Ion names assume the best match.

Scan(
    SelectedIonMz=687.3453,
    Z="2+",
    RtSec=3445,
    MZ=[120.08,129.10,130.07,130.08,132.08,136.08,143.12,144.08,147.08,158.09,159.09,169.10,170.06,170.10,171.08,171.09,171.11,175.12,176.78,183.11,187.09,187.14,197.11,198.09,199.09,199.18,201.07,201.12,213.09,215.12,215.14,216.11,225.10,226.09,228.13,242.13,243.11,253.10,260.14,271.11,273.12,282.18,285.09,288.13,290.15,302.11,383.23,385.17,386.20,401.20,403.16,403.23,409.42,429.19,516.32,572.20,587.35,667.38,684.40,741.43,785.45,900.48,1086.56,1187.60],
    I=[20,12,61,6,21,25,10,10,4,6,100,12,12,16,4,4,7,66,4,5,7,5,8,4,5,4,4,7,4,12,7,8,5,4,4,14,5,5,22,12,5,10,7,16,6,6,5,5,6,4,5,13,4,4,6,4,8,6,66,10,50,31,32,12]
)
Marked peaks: 175.12 [y1], 290.15 [y2], 403.23 [y3], 516.32 [y4], 587.35 [y5], 684.40 [y6], 785.45 [y7], 900.48 [y8], 1086.56 [y9], 1187.60 [y10], 288.13 [b2], 158.09 [y1-NH3], 273.12 [y2-NH3], 386.20 [y3-NH3], 667.38 [y6-NH3], 260.14 [a2], 169.10 [internal PA], 282.18 [internal PAI], 302.11 [internal WD], 383.23 [internal TPAI], 159.09 [imm(W)]
Possible sequences:
#1 WTWDTPAIIDR 99%
Mods: none | Error: -1.1 ppm | Share of listed intensity explained: 55% | Backbone bonds with an ion: 10 of 10 | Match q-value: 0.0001 | Termini: one end was not made by the enzyme

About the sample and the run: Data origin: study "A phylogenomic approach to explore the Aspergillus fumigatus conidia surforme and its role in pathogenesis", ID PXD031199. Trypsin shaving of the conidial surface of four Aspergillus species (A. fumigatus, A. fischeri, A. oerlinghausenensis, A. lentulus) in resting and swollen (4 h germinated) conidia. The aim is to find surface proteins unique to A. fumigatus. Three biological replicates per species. The sample: material: conidial surface peptides (trypsin shaving); medium: potato dextrose agar. For digestion, trypsin was used. Recorded on Q Exactive HF.